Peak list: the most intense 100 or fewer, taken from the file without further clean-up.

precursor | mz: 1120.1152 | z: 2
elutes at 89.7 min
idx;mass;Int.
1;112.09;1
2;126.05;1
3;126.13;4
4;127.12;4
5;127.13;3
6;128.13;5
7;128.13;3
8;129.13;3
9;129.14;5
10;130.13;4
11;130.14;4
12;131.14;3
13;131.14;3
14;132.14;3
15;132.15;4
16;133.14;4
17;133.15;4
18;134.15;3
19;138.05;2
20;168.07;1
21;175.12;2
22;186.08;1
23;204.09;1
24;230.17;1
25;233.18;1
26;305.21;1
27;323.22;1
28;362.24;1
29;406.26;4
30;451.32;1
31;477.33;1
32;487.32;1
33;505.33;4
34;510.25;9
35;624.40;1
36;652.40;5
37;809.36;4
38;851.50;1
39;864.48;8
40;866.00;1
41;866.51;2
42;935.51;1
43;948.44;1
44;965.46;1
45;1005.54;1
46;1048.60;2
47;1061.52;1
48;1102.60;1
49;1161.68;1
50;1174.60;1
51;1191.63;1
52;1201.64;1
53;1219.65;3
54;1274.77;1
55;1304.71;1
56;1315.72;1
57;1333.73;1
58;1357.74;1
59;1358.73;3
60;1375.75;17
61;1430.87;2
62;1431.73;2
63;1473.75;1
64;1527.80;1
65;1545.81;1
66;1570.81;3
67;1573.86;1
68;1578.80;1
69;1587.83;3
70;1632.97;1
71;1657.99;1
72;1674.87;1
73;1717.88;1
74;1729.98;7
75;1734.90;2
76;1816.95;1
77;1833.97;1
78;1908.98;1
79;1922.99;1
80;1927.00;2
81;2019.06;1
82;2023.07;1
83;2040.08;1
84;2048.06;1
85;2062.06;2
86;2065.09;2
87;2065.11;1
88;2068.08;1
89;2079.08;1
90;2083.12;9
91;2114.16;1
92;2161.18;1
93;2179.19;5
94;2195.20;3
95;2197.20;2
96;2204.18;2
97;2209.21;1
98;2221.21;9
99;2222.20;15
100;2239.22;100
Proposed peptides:
* (+304.21)-TVFPDAIIIRPSDMFGR (0.99)
Error: +0.1 ppm
Intensity explained: 75%
Cleavages seen: 11 of 16
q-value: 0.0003
Taxon: Rattus norvegicus
Neutral mass: 2238.216 Da
Fragment annotation:
- y1, 175.12
- y4, 510.25
- y7, 809.36
- y8, 965.46
- y10, 1191.63
- y11, 1304.71
- y12, 1375.75
- y14, 1587.83
- y15, 1734.90
- y16, 1833.97
- b1, 406.26
- b2, 505.33
- b3, 652.40
- b5, 864.48
- b6, 935.51
- b7, 1048.60
- b8, 1161.68
- b9, 1274.77
- b10, 1430.87
- b13, 1729.98
- b16, 2065.11
- y8-17, 948.44
- y9-17, 1061.52
- y10-17, 1174.60
- y12-18, 1357.74
- y12-17, 1358.73
- y13-17, 1473.75
- y14-17, 1570.81
- y15-17, 1717.88
- y16-17, 1816.95
- b2-18, 487.32
- a2, 477.33
- a3, 624.40
- parent, 2239.22
- imm. R-17, 112.09
- intact tag, 305.21
- reporter, 126.13
- reporter, 127.12
- reporter, 127.13
- reporter, 128.13
- reporter, 128.13
- reporter, 129.13
- reporter, 129.14
- reporter, 130.13
- reporter, 130.14
- reporter, 131.14
- reporter, 131.14
- reporter, 132.14
- reporter, 132.15
- reporter, 133.14
- reporter, 133.15
- reporter, 134.15

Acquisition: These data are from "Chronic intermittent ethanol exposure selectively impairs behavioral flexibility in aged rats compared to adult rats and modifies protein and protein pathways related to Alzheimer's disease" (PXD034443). Organism of origin: Rattus norvegicus. Conditions of this sample: material: hippocampus; time: young adult (8 weeks old at start); tmt mix: ethanol gavage and water gavage rats; fraction: 15. Proteins were digested with trypsin. These spectra were measured on Q Exactive HF.